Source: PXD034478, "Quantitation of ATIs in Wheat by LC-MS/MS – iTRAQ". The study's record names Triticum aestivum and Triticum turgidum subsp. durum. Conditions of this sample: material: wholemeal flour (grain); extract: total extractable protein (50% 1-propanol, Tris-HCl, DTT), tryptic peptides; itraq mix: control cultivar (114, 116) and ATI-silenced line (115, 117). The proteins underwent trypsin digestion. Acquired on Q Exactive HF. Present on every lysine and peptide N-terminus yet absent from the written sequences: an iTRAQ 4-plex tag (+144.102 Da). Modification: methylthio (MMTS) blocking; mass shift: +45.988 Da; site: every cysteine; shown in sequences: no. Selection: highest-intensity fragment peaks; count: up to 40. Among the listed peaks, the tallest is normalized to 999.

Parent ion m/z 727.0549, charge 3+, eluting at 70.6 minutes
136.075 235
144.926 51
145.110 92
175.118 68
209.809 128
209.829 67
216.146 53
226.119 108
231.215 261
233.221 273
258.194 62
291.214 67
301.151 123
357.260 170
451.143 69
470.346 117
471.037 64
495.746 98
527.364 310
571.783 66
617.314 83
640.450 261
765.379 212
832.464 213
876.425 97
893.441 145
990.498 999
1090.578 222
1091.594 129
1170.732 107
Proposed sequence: IVIGLYGDDVPQTVENFR [99%]
Modified residues: only the fixed ones | Monoisotopic mass: 2178.1443 Da | Mass error: -0.6 ppm | Bond coverage: 10 of 17 | Precursor neutral mass: 2178.143 Da | Residues whose order the peaks leave open: Y6-D9, T13-F17
Ions assigned:
- Y immonium, 136.075
- cleaved tag, 145.110
- y1+, 175.118
- int PQ, 226.119
- b1+, 258.194
- b2+, 357.260
- int YGDD, 451.143
- b3+, 470.346
- y8++, 495.746
- b4+, 527.364
- b5+, 640.450
- y6+, 765.379
- y7-NH3+, 876.425
- y7+, 893.441
- y8+, 990.498
- b9+, 1090.578